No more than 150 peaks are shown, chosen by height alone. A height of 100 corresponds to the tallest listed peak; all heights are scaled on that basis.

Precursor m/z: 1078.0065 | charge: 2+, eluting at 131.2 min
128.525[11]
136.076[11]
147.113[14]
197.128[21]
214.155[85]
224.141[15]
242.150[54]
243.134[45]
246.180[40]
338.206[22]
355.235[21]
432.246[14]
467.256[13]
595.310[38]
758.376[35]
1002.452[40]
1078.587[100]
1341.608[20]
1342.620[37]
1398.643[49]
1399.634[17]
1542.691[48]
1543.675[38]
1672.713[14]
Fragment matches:
  147.11 y1 +K
  246.18 y2 +V
  432.25 y4 +AD
  595.31 y5 +Y
  758.38 y6 +Y
  1002.45 y8 +DE
  1341.61 y11 +PEI
  1398.64 y12 +G
  1542.69 y14 +GS
  242.15 b2 +QI
  355.24 b3 +L
  224.14 b2-H2O
  338.21 b3-NH3
  467.26 b4-NH3
  1543.68 b14-NH3
  214.16 a2
  243.13 int. LE
  136.08 Y immonium
  1399.63 y12 M+1
Sequences that fit: {"QILEEGSGPEIDEYYADVK": 0.99}
Mods: none
Error: -0.9 ppm
Matched intensity: 77%
Cleavages seen: 11 of 18
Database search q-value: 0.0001
Observed mass: 2153.998 Da
Stretches of unproven order: Q1-I2, G6-S7, P9-I11, D12-E13, A16-D17

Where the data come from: Enzymatic digestion was performed using trypsin. Instrument of acquisition: Q Exactive.